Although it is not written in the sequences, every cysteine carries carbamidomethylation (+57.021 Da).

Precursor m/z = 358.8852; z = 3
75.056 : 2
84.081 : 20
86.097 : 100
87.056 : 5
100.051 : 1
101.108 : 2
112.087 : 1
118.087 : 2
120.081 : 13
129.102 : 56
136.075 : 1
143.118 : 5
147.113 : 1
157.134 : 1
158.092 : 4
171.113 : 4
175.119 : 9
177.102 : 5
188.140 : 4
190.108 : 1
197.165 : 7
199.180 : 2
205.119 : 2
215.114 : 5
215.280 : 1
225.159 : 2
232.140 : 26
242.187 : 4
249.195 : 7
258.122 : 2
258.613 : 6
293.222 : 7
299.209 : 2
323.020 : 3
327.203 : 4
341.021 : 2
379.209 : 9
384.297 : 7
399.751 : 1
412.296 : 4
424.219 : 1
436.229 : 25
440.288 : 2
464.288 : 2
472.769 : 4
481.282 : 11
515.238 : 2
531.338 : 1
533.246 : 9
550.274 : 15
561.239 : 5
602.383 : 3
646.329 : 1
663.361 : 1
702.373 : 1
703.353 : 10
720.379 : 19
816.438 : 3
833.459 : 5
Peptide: IKIGINGFGR (confidence 90%)
Modified residues: none | Elemental formula: C49H83N15O12 | Monoisotopic mass: 1073.6346 Da | Error: -0.7 ppm
Assigned peaks:
mz,ion
84.081,immonium K-NH3
86.097,immonium L/I
87.056,immonium N
101.108,immonium K
112.087,immonium R-NH3
120.081,immonium F
143.118,IG-CO internal
158.092,y_1-NH3
171.113,IG internal
175.119,y_1
190.108,y_3^2
215.114,y_2-NH3
225.159,b_2-NH3
232.140,y_2
242.187,b_2
299.209,KIG internal
379.209,y_3
384.297,a_4
412.296,b_4
436.229,y_4
472.769,y_9-NH3^2
481.282,y_9^2
533.246,y_5-NH3
550.274,y_5
646.329,y_6-NH3
663.361,y_6
703.353,y_7-NH3
720.379,y_7
816.438,y_8-NH3
833.459,y_8

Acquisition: Cleavage enzyme: trypsin. Which instrument? Q Exactive HF.